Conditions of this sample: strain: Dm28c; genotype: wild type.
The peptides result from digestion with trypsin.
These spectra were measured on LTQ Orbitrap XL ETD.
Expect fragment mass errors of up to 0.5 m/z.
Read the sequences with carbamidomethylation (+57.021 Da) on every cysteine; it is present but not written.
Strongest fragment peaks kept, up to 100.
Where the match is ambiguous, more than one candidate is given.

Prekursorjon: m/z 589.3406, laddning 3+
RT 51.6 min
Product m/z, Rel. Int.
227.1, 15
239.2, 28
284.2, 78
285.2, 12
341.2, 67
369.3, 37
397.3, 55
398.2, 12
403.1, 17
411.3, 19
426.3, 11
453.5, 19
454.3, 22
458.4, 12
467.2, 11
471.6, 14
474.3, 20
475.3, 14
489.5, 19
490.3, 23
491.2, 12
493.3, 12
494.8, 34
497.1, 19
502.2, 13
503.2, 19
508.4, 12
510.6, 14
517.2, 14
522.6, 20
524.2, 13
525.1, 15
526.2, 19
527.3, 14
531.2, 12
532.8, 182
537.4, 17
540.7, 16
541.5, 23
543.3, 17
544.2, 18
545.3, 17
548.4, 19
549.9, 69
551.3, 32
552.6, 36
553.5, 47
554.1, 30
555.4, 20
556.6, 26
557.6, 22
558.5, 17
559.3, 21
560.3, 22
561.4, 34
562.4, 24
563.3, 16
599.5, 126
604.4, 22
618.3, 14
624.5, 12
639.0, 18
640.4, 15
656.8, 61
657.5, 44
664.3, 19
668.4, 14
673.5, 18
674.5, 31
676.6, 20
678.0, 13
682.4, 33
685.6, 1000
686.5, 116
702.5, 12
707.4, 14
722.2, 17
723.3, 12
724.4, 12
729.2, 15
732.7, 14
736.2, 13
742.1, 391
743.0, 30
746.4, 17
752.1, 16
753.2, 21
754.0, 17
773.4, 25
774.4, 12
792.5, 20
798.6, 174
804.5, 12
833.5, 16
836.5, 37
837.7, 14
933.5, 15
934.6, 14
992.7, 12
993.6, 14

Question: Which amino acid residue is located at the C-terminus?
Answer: Arginine, symbol R.

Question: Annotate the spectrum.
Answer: {"y4+": 490.3, "y9++": 549.9, "y10++": 599.5, "y11++": 656.8, "y12++": 685.6, "y13++": 742.1, "y14++": 798.6, "y14+++": 532.8, "b3+": 284.2, "b4+": 397.3, "b5+": 454.3, "b6-H2O+": 551.3, "b4+ isotope": 398.2}

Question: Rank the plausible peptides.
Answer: GILLGDVRPVQQPAFR, probability 99%